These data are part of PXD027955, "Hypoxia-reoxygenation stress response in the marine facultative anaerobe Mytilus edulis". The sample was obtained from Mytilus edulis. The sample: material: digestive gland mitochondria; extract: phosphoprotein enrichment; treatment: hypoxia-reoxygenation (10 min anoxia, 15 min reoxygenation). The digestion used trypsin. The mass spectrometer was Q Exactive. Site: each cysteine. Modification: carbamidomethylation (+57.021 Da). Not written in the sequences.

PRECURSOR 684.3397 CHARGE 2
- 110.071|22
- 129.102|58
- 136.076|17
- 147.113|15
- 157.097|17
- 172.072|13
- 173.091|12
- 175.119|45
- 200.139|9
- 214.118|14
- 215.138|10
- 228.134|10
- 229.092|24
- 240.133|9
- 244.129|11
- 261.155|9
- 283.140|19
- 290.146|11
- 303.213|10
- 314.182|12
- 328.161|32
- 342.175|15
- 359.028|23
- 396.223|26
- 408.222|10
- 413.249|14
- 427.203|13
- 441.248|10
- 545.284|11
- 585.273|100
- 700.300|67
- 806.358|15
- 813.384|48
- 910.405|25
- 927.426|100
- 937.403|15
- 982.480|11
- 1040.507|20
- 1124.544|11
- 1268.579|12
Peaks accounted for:
m/z 175.119: y1 +R
m/z 290.146: y2 +D
m/z 427.203: y3 +H
m/z 585.273: y5 +GT
m/z 700.300: y6 +N(+0.98)
m/z 813.384: y7 +L
m/z 927.426: y8 +N
m/z 1040.507: y9 +I
m/z 157.097: b2 +VG
m/z 214.118: b3 +G
m/z 328.161: b4 +N
m/z 441.248: b5 +I
m/z 910.405: y8-NH3
m/z 129.102: a2
m/z 413.249: a5
m/z 172.072: GN internal
m/z 200.139: NI-CO internal
m/z 228.134: NI internal
m/z 229.092: GGN internal
m/z 342.175: NIN internal
m/z 110.071: imm H
Best hit: VGGNINLN(+0.98)GTHDR [0.99]
Modified residues: deamidation on N8
Formula: C55H90N20O21
Monoisotopic mass: 1366.6589 Da
Precursor mass error: +4.3 ppm
Bond coverage: 10 of 12
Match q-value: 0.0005
Protein: small monomeric GTPase (MEDL_33982, A0A8S3SG42)
Position in protein: 194-206
Protein's organism: Mytilus edulis
Residues the ladder does not order: V1-G2, G9-T10